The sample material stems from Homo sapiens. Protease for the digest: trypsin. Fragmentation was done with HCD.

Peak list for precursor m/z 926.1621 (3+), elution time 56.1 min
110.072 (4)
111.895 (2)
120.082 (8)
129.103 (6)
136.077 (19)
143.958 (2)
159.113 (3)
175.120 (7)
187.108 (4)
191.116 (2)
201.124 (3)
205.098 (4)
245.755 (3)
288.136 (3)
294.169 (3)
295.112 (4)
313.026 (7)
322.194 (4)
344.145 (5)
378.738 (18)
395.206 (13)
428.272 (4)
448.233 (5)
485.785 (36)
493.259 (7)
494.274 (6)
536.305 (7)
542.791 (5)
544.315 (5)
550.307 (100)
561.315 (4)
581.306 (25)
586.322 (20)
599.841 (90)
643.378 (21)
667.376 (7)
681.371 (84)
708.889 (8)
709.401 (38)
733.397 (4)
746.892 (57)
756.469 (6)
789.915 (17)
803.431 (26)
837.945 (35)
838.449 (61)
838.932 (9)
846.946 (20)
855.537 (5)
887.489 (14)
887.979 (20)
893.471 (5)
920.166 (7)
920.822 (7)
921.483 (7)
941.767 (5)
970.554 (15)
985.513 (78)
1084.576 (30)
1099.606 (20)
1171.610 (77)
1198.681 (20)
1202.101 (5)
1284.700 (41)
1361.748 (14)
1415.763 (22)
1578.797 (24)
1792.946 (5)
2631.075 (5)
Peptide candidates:
1. HRLHVIVDEVYMLSVFEKSVGYR - almost certain, 99%
Mods: none; Chemical formula: C127H198N34O34S; Error: +4.1 ppm; Bonds covered: 19 of 22; Neutral mass: 2775.464 Da
Interpreted peaks: 550.31 is b9^2+ | 599.84 is b10^2+ | 681.37 is b11^2+ | 985.51 is y8 | 1171.61 is y10 | 838.45 is y7 | 746.89 is b12^2+ | 1284.70 is y11 | 709.40 is y6 | 485.79 is b8^2+ | 837.95 is b14-H2O^2+ | 1084.58 is y9 | 803.43 is b13^2+ | 581.31 is y5 | 1578.80 is y13 | 1415.76 is y12 | 643.38 is b5 | 1099.61 is b9 | 1198.68 is b10 | 846.95 is b14^2+ | 887.98 is b15-NH3^2+ | 136.08 is Imm-Y | 378.74 is b6^2+ | 789.92 is y13^2+ | 970.55 is b8 | 887.49 is b15-H2O^2+ | 1361.75 is b11 | 395.21 is y3 | 120.08 is Imm-F | 920.17 is precursor-H2O^3+ | 493.26 is y8^2+ | 175.12 is y1 | 494.27 is y4 | 756.47 is b6 | 855.54 is b7 | 544.32 is b4 | 542.79 is y9^2+ | 344.15 is int. VDE | 110.07 is Imm-H | 428.27 is b7^2+ | 322.19 is b5^2+ | 187.11 is int. SV | 295.11 is int. YM | 294.17 is b2 | 201.12 is int. LS | 159.11 is int. SV-CO